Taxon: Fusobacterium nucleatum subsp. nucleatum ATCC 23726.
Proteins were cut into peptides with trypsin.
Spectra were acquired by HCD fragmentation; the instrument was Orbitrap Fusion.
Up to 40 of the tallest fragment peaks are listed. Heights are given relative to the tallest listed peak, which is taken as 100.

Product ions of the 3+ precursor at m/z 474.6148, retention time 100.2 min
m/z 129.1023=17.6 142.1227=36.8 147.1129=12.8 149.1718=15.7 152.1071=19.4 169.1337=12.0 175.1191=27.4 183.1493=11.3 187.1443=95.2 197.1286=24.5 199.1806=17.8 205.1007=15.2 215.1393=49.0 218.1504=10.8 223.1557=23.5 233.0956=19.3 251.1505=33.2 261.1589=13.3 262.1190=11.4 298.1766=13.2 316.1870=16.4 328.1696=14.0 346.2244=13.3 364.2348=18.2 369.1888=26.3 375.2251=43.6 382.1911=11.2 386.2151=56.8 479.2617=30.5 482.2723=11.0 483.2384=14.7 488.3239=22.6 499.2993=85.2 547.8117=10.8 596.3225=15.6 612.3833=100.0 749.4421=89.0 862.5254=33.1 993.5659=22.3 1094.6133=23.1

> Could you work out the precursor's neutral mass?
1420.823 Da, where the mass equals 3 times (m/z − 1.00728).

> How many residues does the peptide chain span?
12 residues.

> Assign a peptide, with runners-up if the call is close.
LTITMLHILPNR (confidence 99%)

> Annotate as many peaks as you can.
y1 +R = 175.1191; y3 +PN = 386.2151; y4 +L = 499.2993; y5 +I = 612.3833; y6 +H = 749.4421; y6^2 = 375.2251; y7 +L = 862.5254; y8 +M = 993.5659; y9 +T = 1094.6133; y9^2 = 547.8117; b2 +LT = 215.1393; y3-NH3 = 369.1888; y4-NH3 = 482.2723; b2-H2O = 197.1286; a2 = 187.1443; int TM-CO = 205.1007; int LH-CO = 223.1557; int TM = 233.0956; int LH = 251.1505; int TIT-H2O = 298.1766; int TIT = 316.1870; int LHI = 364.2348; int MLH = 382.1911; int TMLH = 483.2384

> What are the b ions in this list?
b2.

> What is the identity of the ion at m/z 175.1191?
At m/z 175.1191: y1, corresponding to the last residue (R), charge 1+.